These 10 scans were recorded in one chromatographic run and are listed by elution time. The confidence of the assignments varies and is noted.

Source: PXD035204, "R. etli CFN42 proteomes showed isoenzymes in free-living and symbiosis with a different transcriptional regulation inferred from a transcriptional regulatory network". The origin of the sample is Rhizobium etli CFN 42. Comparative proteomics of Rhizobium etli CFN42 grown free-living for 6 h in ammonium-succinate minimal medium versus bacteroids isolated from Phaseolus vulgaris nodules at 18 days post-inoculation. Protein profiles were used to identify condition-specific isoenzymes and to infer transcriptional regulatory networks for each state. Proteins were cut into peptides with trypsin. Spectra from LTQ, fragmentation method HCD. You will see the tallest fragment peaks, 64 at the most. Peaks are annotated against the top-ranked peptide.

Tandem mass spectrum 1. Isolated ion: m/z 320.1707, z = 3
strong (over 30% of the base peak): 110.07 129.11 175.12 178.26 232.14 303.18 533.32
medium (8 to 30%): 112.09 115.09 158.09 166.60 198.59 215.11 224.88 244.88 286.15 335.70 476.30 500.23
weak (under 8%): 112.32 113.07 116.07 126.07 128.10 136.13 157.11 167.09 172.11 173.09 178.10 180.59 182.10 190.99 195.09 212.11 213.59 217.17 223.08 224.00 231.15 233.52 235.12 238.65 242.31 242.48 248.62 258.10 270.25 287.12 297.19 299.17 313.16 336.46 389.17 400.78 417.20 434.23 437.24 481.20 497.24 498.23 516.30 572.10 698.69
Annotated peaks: no ion series assigned
Top hit: no reliable match

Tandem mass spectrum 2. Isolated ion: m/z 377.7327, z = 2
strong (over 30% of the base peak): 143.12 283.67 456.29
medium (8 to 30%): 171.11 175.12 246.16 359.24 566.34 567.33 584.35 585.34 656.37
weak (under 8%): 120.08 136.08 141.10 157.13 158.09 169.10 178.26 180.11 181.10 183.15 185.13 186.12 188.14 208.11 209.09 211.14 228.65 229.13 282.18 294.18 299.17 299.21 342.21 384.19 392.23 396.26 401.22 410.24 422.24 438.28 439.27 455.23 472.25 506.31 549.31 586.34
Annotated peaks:
ion	m/z
y1 +R	175.12
y2 +A	246.16
y3 +L	359.24
y4 +P	456.29
y4²⁺	228.65
y5 +Q	584.35
b2 +GI	171.11
b3 +Q	299.17
y1-NH3	158.09
y2-NH3	229.13
y3-NH3	342.21
y4-H2O	438.28
y4-NH3	439.27
y5-NH3	567.33
a2	143.12
int(LA-CO)	157.13
int(PL-CO)	183.15
int(LA)	185.13
int(PL)	211.14
int(PLA)	282.18
int(QPLA)	410.24
Top hit: GIQPLAR (0.90)
Molecular formula: C33H59N11O9
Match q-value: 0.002

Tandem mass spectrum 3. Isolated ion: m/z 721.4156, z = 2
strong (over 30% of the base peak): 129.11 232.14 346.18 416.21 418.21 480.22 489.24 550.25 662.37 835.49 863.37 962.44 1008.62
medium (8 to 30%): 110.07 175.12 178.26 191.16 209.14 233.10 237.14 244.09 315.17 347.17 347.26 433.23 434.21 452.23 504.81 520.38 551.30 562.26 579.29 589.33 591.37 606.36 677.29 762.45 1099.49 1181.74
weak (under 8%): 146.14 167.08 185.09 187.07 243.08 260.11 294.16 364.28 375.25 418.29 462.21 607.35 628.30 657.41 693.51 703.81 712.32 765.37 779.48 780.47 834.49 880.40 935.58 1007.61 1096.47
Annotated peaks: no ion series assigned
Top hit: no reliable match

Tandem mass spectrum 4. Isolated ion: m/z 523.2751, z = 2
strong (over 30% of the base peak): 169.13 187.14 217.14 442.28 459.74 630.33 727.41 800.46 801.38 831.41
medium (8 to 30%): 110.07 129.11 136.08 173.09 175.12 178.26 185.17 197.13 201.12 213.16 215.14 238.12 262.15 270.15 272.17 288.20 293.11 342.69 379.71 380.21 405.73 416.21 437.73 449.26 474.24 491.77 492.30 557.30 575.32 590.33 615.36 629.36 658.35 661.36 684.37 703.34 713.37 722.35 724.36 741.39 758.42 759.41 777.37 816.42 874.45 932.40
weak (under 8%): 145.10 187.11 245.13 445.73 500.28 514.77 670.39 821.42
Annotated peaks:
ion	m/z
y1 +R	175.12
y4 +GIF	492.30
y5 +H	629.36
y7 +SD	831.41
y7²⁺	416.21
b2 +TL	215.14
b7	724.36
b2-H2O	197.13
a2	187.14
immonium H	110.07
Top hit: TLSDHGIFR (0.75) or something else (0.25)

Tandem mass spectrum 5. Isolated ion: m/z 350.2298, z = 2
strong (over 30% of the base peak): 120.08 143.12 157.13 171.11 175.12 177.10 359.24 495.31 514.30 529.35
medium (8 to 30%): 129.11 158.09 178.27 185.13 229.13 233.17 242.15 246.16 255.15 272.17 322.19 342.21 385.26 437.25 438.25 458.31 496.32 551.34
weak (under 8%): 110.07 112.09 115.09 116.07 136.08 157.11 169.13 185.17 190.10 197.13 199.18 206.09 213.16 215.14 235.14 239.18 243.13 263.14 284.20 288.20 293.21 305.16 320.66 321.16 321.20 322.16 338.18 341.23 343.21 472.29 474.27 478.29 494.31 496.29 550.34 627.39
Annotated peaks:
ion	m/z
y1 +R	175.12
y2 +A	246.16
y3 +L	359.24
y4 +V	458.31
y5 +A	529.35
b2 +GL	171.11
b3 +A	242.15
y1-H2O	157.11
y1-NH3	158.09
y2-NH3	229.13
y3-NH3	342.21
a2	143.12
precursor-H2O²⁺	341.23
int(LA-CO)	157.13
int(LA)	185.13
int(VL-CO)	185.17
int(VL)	213.16
int(LAV)	284.20
immonium R-NH3	112.09
Top hit: GLAVLAR (0.80) or something else (0.20)

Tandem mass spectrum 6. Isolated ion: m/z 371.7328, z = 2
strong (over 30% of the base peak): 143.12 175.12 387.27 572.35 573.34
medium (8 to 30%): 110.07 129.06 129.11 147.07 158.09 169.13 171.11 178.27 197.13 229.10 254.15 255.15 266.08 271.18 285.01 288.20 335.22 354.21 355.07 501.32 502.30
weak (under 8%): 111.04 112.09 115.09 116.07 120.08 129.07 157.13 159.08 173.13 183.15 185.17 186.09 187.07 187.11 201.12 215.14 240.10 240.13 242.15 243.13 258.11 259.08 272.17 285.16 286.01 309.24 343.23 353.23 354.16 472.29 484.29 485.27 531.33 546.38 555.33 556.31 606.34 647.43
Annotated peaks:
ion	m/z
y1 +R	175.12
y2 +L	288.20
y3 +V	387.27
y4 +N	501.32
y5 +A	572.35
b2 +GL	171.11
b3 +A	242.15
y1-NH3	158.09
y2-NH3	271.18
y4-NH3	484.29
y5-NH3	555.33
a2	143.12
int(AN)	186.09
int(ANV)	285.16
immonium R-NH3	112.09
Top hit: GLANVLR (0.80) or something else (0.20)

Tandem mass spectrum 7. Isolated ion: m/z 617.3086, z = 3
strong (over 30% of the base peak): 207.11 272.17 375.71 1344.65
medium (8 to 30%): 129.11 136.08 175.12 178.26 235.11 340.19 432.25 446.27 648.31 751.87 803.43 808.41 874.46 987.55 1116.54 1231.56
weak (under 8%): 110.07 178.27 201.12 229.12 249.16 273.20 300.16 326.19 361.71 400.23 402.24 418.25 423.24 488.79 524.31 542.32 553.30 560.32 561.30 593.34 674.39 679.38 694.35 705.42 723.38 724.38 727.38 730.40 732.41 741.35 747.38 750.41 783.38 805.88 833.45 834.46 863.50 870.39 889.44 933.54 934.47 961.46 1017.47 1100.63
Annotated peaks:
ion	m/z
y1 +R	175.12
y2 +P	272.17
y7	889.44
y11²⁺	694.35
y12²⁺ +D	751.87
y13²⁺ +L	808.41
b2 +AY	235.11
a2	207.11
immonium Y	136.08
Top hit: AYLDVNREPYELDPR (0.90)
Molecular formula: C82H124N22O27
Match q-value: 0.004

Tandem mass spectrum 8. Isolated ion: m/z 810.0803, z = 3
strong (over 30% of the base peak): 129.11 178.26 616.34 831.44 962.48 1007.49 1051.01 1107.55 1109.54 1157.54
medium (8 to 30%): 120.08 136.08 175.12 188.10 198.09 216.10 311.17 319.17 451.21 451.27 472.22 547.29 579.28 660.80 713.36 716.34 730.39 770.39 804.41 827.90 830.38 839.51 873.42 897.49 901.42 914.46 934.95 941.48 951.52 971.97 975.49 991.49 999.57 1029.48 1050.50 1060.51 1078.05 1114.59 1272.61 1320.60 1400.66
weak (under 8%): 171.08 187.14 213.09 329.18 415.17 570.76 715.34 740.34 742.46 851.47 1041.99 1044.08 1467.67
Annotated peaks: no ion series assigned
Top hit: none found
Several fragments fit a peptide of similar m/z: RGEEPFNAQQYFMTNPSLSGR, charge 3, m/z 810.38; its peaks: y1 175.12, y3 319.17, b4 472.22, y6 616.34, b6 716.34, y7 730.39, b7 830.38, b8 901.42, y9 962.48, b9 1029.48, y10 1109.54, b10 1157.54, y11 1272.61, b11 1320.60, y12 1400.66, b12 1467.67

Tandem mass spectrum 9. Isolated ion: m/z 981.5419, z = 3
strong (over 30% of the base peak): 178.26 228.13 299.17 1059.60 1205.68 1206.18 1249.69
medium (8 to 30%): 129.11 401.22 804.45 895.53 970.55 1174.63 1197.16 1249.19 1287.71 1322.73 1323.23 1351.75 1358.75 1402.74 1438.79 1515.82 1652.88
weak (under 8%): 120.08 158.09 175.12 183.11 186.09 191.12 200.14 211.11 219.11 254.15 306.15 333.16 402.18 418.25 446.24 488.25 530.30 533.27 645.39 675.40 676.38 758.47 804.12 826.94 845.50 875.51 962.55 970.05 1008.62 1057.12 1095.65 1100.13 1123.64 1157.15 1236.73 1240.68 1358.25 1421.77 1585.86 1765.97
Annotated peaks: no ion series assigned
Top hit: no reliable match

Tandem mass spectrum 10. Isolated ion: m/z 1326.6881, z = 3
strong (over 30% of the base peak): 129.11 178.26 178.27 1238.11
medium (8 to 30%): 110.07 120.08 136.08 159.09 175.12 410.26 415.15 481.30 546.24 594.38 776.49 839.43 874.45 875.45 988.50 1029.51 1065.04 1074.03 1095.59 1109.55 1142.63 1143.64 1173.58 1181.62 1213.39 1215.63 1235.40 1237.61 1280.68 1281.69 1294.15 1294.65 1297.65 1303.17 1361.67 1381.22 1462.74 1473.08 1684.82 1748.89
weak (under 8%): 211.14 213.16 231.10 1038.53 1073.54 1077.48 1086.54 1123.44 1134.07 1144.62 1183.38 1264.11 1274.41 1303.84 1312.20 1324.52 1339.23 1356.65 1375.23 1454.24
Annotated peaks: no ion series assigned
Top hit: no peptide assigned